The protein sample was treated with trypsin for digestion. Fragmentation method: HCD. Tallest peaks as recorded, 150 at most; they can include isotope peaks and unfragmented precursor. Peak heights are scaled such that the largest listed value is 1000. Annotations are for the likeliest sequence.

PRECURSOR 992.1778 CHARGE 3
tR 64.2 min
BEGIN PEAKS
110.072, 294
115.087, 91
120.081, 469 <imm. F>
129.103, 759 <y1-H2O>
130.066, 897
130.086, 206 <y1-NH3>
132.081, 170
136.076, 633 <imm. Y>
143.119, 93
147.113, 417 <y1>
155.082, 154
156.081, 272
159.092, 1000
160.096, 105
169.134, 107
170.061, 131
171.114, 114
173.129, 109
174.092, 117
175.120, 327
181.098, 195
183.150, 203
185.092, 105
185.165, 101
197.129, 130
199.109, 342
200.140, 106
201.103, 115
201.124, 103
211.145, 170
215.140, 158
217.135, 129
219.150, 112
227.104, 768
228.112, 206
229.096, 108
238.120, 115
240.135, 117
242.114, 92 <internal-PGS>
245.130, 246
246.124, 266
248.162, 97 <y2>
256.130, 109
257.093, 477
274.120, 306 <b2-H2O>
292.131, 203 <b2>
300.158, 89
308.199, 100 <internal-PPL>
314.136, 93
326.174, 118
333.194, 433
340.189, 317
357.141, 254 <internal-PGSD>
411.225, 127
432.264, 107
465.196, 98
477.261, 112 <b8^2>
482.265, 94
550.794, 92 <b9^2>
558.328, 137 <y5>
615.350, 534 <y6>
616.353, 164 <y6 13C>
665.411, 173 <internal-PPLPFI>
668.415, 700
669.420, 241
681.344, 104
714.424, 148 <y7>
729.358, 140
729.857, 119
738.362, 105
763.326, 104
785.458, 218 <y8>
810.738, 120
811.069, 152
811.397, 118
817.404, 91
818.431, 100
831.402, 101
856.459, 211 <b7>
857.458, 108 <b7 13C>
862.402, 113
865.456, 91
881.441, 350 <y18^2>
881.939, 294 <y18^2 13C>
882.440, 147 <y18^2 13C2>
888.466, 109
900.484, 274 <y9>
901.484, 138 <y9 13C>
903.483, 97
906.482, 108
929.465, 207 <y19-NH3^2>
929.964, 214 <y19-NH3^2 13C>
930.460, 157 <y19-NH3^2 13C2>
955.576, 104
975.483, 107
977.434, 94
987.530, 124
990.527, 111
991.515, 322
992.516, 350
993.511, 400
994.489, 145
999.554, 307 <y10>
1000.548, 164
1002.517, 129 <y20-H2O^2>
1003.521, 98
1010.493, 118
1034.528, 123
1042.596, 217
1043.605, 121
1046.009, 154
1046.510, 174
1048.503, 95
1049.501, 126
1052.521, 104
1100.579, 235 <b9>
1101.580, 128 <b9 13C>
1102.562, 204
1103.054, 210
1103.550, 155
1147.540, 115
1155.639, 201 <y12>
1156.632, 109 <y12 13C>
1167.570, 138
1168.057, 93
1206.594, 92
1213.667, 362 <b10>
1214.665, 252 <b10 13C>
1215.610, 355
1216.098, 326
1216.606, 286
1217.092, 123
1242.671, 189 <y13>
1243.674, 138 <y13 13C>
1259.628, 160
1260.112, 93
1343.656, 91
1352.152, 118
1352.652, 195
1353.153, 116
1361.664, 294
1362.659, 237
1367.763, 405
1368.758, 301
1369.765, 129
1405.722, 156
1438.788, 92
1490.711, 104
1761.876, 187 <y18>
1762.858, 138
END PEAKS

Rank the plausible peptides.
YQEKPPLPFIPGSDYSGVVDAVGPNVTK (99%)

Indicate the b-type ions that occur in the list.
b2, b7, b8, b9 and b10.

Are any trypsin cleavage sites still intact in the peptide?
None present.

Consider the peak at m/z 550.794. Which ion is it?
The signal at m/z 550.794 corresponds to b9^2, namely the first 9 residues (YQEKPPLPF), charge 2+.